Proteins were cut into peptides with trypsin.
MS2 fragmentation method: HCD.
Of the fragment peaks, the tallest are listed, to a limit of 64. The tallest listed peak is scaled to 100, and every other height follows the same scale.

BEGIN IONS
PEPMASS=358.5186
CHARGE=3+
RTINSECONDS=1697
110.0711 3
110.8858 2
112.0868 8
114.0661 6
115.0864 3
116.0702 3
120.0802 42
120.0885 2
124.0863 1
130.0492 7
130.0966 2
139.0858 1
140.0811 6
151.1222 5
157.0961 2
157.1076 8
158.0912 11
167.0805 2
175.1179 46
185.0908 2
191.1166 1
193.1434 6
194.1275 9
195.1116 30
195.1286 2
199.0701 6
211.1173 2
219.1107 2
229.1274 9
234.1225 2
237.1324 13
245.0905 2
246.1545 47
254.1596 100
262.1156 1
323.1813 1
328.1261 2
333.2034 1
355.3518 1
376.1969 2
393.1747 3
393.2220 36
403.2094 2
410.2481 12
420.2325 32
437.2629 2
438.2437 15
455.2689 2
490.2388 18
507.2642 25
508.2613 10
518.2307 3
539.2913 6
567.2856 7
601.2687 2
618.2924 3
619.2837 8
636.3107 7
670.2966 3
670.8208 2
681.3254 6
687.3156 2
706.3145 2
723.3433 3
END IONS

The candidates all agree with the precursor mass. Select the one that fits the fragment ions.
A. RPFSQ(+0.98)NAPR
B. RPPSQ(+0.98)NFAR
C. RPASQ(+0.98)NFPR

B
b and y ions that find a matching peak: 3 for A, 10 for B and 2 for C.

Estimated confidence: 0.99
Peak labels: 112.0868 immonium R-NH3 | 120.0802 immonium F | 157.0961 int(PS-CO) | 157.1076 y1-H2O | 158.0912 y1-NH3 | 167.0805 int(PS-H2O) | 175.1179 y1 | 185.0908 int(PS) | 191.1166 int(FA-CO) | 195.1116 int(PP) | 219.1107 int(FA) | 229.1274 y2-NH3 | 234.1225 int(NF-CO) | 237.1324 b2-NH3 | 246.1545 y2 | 254.1596 b2 | 262.1156 int(NF) | 333.2034 b3-H2O | 376.1969 y3-NH3 | 393.2220 y3 | 410.2481 a4 | 420.2325 b4-H2O | 438.2437 b4 | 490.2388 y4-NH3 | 507.2642 y4 | 539.2913 a5 | 567.2856 b5 | 619.2837 y5-NH3 | 636.3107 y5 | 681.3254 b6 | 706.3145 y6-NH3 | 723.3433 y6